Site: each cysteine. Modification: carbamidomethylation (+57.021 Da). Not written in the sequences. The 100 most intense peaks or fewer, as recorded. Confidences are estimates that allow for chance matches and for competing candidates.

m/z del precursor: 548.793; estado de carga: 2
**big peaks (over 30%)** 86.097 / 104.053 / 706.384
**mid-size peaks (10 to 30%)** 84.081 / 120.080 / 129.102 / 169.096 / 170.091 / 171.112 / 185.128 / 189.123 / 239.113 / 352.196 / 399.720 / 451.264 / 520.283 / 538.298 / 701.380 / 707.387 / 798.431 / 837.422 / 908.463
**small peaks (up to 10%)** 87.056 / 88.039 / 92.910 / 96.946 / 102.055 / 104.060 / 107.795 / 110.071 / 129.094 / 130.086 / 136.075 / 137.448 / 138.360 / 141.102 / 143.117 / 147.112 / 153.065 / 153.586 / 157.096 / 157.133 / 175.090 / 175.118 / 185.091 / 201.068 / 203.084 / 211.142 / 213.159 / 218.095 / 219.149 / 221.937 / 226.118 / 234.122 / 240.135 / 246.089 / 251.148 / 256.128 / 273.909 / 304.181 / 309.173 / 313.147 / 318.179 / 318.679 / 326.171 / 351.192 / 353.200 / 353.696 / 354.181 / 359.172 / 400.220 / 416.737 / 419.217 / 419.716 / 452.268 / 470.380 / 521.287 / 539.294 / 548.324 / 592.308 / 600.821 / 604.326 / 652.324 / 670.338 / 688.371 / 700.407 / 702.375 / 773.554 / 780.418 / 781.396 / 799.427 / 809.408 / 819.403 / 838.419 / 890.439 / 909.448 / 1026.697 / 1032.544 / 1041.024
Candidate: THLVSPAMAVA 99%
Modified residues: none; Formula: C48H81N13O14S; Bond coverage: 8 of 10; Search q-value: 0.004; Protein: 3-isopropylmalate dehydratase large subunit (leuC, A0A0K2GK01); Taxon: Nitrospira moscoviensis; Precursor neutral mass: 1095.571 Da; Residues the ladder does not order: T1-H2, V10-A11
Ion assignments:
  104.05 Imm-M
  86.10 Imm-L/I
  706.38 b7
  352.20 b3
  239.11 b2
  189.12 y2
  837.42 b8
  707.39 b7+i
  538.30 b5
  451.26 b4
  908.46 b9
  171.11 y2-H2O
  520.28 b5-H2O
  169.10 int PA
  838.42 b8+i
  110.07 Imm-H
  141.10 int PA-CO
  256.13 int SPA
  318.18 b6²⁺
  203.08 int AM
  452.27 b4+i
  309.17 b6-H2O²⁺
  185.09 int SP
  688.37 b7-H2O
  419.22 b8²⁺
  353.20 b3+i
  353.70 b7²⁺
  419.72 b8²⁺+i
  521.29 b5-H2O+i
  251.15 int HL
  157.10 int SP-CO
  318.68 b6²⁺+i
  175.09 int AM-CO
  213.16 int LV

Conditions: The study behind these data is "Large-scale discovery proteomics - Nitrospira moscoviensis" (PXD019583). The sample was sourced from Nitrospira moscoviensis. Experimental condition: run type: fraction series; strain: M-1; genome: NZ_CP011801.1; material: cells; medium: NOB mineral salts medium with nitrite; setting: membrane bioreactor, steady state; extract: soluble protein fraction, high pH reversed-phase fractionated; fraction: high pH fraction 5. Cleavage enzyme: trypsin. Instrument used: Q Exactive.